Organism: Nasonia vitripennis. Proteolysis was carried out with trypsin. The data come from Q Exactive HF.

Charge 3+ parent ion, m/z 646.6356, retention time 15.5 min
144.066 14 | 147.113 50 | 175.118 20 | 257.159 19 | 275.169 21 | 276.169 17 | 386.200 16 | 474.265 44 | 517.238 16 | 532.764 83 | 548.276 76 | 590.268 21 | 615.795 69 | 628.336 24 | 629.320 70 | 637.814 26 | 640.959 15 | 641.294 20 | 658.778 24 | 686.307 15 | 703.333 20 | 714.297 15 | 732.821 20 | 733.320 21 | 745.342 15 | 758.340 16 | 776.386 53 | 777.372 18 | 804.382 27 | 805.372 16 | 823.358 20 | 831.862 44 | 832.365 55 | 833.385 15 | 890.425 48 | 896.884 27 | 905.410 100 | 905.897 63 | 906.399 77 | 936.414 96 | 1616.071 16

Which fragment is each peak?
147.113 [y1]; 275.169 [y2]; 474.265 [y4]; 703.333 [y6]; 804.382 [y7]; 590.268 [y10++]; 658.778 [y11++]; 758.340 [y13++]; 831.862 [y14++]; 905.410 [y15++]; 276.169 [b2]; 517.238 [b8++]; 732.821 [b12++]; 832.365 [b14++]; 257.159 [y2-H2O]; 386.200 [y3-NH3]; 686.307 [y6-NH3]; 714.297 [y12-NH3++]; 896.884 [y15-NH3++]; 823.358 [b14-H2O++]; 640.959 [p-NH3+++]; 641.294 [p-NH3+++ M+1]; 733.320 [b12++ M+1]

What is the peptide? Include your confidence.
KFFAQHNC(cam)TTNDAQQK - 99%

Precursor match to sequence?
Using the theoretical m/z of 646.6356, one obtains an error of 0.0 ppm.

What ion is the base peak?
The signal at m/z 905.410 is annotated y15++: the last 15 residues (FFAQHNCTTNDAQQK), charge 2+.